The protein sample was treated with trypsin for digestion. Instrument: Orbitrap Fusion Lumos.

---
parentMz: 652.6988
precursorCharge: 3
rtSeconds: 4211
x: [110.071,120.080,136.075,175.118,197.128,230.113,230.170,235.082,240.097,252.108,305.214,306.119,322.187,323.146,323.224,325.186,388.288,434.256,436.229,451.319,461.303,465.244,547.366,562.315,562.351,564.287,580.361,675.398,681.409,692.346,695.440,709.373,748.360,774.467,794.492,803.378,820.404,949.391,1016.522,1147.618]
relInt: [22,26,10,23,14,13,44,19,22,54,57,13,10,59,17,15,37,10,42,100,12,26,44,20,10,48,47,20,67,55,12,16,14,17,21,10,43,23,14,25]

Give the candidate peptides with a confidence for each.
NHALQQQLTQLTEK(+304.21)
Confidence: near certain
Could also be: none close

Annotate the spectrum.
y1	451.32
y2	580.36
y3	681.41
y4	794.49
b2	252.11
b3	323.15
b4	436.23
b5	564.29
b6	692.35
b7	820.40
y2-H2O	562.35
b2-NH3	235.08
b3-NH3	306.12
b7-NH3	803.38
b9-H2O	1016.52
internal TQ	230.11
internal HAL	322.19
imm H	110.07
cleaved tag	305.21

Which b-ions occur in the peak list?
b2, b3, b4, b5, b6 and b7.

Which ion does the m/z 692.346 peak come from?
Ion: b6. m/z: 692.346. Corresponds to the first 6 residues (NHALQQ), charge 1+.

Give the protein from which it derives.
Early endosome antigen 1 (Eea1, Q8BL66), residues 570 to 583.